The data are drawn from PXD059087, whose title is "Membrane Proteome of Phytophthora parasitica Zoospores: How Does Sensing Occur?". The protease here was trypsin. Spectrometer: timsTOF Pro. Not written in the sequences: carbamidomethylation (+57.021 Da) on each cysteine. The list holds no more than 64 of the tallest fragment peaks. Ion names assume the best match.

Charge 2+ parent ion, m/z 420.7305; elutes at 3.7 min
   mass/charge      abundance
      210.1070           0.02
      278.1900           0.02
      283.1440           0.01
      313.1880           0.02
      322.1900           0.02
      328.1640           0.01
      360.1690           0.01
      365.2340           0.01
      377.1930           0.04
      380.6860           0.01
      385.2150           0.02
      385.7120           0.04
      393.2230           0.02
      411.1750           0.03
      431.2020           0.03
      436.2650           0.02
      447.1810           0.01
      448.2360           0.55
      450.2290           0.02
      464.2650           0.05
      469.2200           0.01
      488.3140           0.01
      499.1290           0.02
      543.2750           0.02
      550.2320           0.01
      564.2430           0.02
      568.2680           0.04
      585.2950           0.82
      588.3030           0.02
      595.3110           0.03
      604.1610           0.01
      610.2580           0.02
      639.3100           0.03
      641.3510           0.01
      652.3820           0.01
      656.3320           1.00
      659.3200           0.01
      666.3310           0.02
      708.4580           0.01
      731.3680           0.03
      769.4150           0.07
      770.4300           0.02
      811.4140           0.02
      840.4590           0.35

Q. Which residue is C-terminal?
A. Arginine, written R.

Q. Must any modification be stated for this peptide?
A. None.

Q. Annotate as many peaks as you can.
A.
mz,ion
322.1900,int. LAH
360.1690,y3-NH3
365.2340,a4
377.1930,y3
385.2150,y7++
393.2230,b4
431.2020,y4-NH3
436.2650,a5
448.2360,y4
464.2650,b5
568.2680,y5-NH3
585.2950,y5
595.3110,b6
639.3100,y6-NH3
656.3320,y6
666.3310,b7
769.4150,y7
840.4590,prec

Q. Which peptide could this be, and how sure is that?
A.
#1 ALAHAMAR, probability 0.99

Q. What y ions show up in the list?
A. y3, y4, y5, y6 and y7.

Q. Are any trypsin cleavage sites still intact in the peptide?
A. Missed cleavages: none.